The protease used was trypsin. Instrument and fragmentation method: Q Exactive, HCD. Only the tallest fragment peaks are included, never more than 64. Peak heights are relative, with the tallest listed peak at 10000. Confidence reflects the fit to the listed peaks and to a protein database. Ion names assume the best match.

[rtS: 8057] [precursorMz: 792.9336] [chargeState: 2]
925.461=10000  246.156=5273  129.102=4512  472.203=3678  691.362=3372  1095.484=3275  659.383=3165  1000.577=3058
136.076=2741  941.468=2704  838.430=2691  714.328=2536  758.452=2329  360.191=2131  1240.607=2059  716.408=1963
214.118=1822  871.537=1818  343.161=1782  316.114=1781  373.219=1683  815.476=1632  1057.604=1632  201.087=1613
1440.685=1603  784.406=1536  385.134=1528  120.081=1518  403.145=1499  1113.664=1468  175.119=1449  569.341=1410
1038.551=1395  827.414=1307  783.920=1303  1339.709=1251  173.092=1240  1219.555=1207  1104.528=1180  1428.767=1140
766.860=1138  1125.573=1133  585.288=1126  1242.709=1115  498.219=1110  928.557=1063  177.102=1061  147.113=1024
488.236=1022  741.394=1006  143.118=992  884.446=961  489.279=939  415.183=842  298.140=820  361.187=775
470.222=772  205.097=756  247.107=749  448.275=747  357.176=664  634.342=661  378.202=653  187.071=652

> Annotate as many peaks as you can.
y1 +R (175.119), y2 +A (246.156), y3 +D (361.187), y4 +K (489.279), y6 +GI (659.383), y7 +V (758.452), y8 +I (871.537), y9 +E (1000.577), y10 +I (1113.664), y11 +E (1242.709), y13 +GE (1428.767), b2 +[Carbamidomethyl]-VG (214.118), b3 +E (343.161), b4 +E (472.203), b5 +I (585.288), b6 +E (714.328), b7 +I (827.414), b12 (1339.709), a1 (129.102), prec-H2O²⁺ (783.920), int GEE (316.114)

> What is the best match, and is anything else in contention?
[Carbamidomethyl]-VGEEIEIVGIKDAR
P(correct): 90%